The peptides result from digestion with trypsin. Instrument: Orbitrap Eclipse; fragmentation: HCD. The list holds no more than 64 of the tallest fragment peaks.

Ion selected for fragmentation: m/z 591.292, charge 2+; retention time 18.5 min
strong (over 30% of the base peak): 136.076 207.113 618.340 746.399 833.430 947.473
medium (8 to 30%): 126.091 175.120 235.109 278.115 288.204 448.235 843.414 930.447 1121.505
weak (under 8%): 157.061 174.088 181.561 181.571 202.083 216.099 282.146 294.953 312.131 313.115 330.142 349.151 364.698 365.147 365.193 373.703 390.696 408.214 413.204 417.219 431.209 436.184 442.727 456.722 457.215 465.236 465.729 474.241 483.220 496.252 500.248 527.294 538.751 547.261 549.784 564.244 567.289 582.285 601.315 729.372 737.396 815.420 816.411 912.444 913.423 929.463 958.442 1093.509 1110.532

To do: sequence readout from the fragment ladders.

Neutral mass 1180.569 Da (precursor m/z 591.292, 2+).

Here is the y series, read from the C-terminus and starting from water plus a proton (19.018):
y1 175.120: +156.102 = R
y2 288.204: +113.084 = L/I
y3 448.235: +160.031 = C(+57.02)
y 618.340: +170.105 = tentatively A + V, or G + L/I, order unknown
y 746.399: +128.059 = Q
y 833.430: +87.031 = S
y 947.473: +114.043 = N
y 1110.532: +163.059 = Y
What remains between the final y ion and the whole peptide (MH+)? 71.04 = A

b series read N-terminus first; origin at a proton (1.007):
b2 235.109: +234.102 = tentatively A + Y, or F + S, or H + P, order unknown
b3 349.151: +114.042 = N
b4 436.184: +87.033 = S
b5 564.244: +128.060 = Q

Partial sequence: AYNSQ<170.105>C[Carbamidomethyl]LR. Read L as L or I.

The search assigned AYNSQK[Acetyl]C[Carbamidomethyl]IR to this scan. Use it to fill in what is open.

170.105: K[Acetyl], 170.106 by calculation
The peptide's calculated mass is 1180.566 Da.

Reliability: 0.99
Interpreted peaks: y7 at 947.47, a2 at 207.11, y6 at 833.43, imm. Y at 136.08, y4 at 618.34, y5 at 746.40, y7-NH3 at 930.45, y3 at 448.24, b2 at 235.11, y1 at 175.12, imm. K(ac)-NH3 at 126.09, internal-YN at 278.12, y2 at 288.20, y5-NH3 at 729.37, y7-H2O at 929.46, y7-NH3²⁺ at 465.73, b3 at 349.15, y7-H2O²⁺ at 465.24, internal-NS at 202.08, y6²⁺ at 417.22, y8-NH3²⁺ at 547.26, y6-H2O at 815.42, internal-NSQ at 330.14, y6-NH3 at 816.41, y6-H2O²⁺ at 408.21, internal-NS-CO at 174.09, y7²⁺ at 474.24, b4 at 436.18, internal-YNS at 365.15, y8-NH3 at 1093.51, y3-NH3 at 431.21, y5-NH3²⁺ at 365.19, internal-SQ at 216.10, internal-NSQ-H2O at 312.13, y5²⁺ at 373.70, internal-NSQK[Acetyl] at 500.25, y8 at 1110.53, p-H2O²⁺ at 582.29, y4-NH3 at 601.32, b5 at 564.24